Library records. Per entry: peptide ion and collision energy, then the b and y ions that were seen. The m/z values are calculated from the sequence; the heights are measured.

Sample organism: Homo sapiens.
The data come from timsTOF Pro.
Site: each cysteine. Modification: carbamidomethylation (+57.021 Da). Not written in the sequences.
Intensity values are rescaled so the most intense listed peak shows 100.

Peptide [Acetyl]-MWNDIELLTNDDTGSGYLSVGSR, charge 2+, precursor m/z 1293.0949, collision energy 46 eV
319.172		100 = y3
360.138		84 = b2
505.273		77 = y5
589.208		73 = b4
618.357		72 = y6
702.292		60 = b5
831.334		50 = b6
838.442		23 = y8
925.474		40 = y9
944.418		51 = b7
982.495		29 = y10
1057.502		22 = b8
1083.543		42 = y11
1158.550		46 = b9
1198.570		8 = y12
1427.640		8 = y14
1603.694		38 = b13

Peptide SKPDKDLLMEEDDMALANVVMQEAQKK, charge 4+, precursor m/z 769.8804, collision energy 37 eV
216.134		58 = b2
302.177		73 = y5^2
514.776		83 = b9^2
556.309		36 = b5
579.297		43 = b10^2
603.346		40 = y5
715.395		64 = y13^2
731.405		42 = y6
758.845		40 = b13^2
780.915		75 = y14^2
784.420		42 = b7
824.366		61 = b14^2
838.429		48 = y15^2
859.884		100 = b15^2
862.445		34 = y7
897.504		38 = b8
960.464		47 = y17^2
961.514		25 = y8
1028.544		49 = b9
1060.582		40 = y9
1090.505		31 = y19^2
1157.587		37 = b10
1174.625		18 = y10
1245.662		20 = y11

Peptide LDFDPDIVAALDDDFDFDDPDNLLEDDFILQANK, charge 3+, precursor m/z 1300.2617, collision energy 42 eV
460.251		64 = y4
573.336		9 = y5
816.377		85 = b7
833.488		60 = y7
872.941		100 = y15^2
915.446		48 = b8
948.515		78 = y8
986.483		56 = b9
1057.520		58 = b10
1063.542		18 = y9
1170.604		98 = b11
1192.584		71 = y10
1421.633		70 = y24^2